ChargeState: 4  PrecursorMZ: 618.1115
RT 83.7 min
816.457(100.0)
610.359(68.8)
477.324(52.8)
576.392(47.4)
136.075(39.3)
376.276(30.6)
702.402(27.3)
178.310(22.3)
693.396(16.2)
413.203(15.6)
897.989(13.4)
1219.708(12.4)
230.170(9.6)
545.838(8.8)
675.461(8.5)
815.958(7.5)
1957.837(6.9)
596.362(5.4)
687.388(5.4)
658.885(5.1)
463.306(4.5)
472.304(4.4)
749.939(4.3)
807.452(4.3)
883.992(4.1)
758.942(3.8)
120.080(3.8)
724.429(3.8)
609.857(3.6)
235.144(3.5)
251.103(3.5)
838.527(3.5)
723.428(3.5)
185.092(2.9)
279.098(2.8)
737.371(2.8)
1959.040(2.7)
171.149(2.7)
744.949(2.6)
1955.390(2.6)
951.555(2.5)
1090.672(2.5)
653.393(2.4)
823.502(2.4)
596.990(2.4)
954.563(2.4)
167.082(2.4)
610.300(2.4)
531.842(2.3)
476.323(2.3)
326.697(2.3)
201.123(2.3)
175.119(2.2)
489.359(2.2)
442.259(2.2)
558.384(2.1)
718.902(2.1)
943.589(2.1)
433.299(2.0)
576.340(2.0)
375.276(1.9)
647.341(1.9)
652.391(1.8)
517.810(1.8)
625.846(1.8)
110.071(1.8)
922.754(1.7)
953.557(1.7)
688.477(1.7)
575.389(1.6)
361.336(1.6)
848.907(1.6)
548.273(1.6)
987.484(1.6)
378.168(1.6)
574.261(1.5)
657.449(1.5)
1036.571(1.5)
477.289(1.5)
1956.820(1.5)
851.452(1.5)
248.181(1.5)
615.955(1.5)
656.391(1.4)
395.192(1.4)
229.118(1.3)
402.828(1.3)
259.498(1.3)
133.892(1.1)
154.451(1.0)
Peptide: [TMT6plex]-K[TMT6plex]TPASFEPSIDYVVTK[TMT6plex] (very strong)
Modified residues: a TMT 6/10/11-plex tag on the N-terminus, a TMT 6/10/11-plex tag on K1 and a TMT 6/10/11-plex tag on K16
Chemical formula: C106[13C]12H188N21[15N]3O32
Precursor mass error: +1.4 ppm
Matched intensity: 76%
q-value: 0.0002
Peak identities: [(120.080, "imm. F"), (136.075, "imm. Y"), (167.082, "internal PS-H2O"), (185.092, "internal PS"), (201.123, "internal SI"), (229.118, "internal ID"), (230.170, "tag ion"), (251.103, "internal DY-CO"), (279.098, "internal DY"), (376.276, "y1"), (378.168, "internal DYV"), (413.203, "internal PSID"), (472.304, "b5^2"), (477.324, "y2"), (545.838, "b6^2"), (558.384, "y3-H2O"), (576.392, "y3"), (610.359, "b7^2"), (657.449, "y4-H2O"), (658.885, "b8^2"), (675.461, "y4"), (688.477, "b2"), (693.396, "b9-H2O^2"), (702.402, "b9^2"), (749.939, "b10-H2O^2"), (758.942, "b10^2"), (807.452, "b11-H2O^2"), (816.457, "b11^2"), (838.527, "y5"), (897.989, "b12^2"), (953.557, "y6"), (1090.672, "b6"), (1219.708, "b7")]

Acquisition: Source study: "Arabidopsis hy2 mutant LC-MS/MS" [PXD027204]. The origin of the sample is Arabidopsis thaliana. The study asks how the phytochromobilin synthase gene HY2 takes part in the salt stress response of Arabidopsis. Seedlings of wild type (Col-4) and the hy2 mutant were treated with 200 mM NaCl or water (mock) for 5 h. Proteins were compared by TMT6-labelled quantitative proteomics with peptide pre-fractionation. Seedlings lysed in urea/SDS buffer, FASP digestion, TMT6 labelling, offline pre-fractionation on Ultimate 3000, nano-LC-MS/MS on Orbitrap Fusion Lumos with EASY-nLC; Proteome Discoverer 2.1 and Scaffold Q+. Conditions of this sample: strain: Col-4; material: seedlings; genotype: wild type; medium: half-strength Murashige and Skoog, 1% sucrose, agar; fraction: 5. Digestion of the proteins employed trypsin. How were the spectra acquired? On Orbitrap Fusion Lumos, using HCD.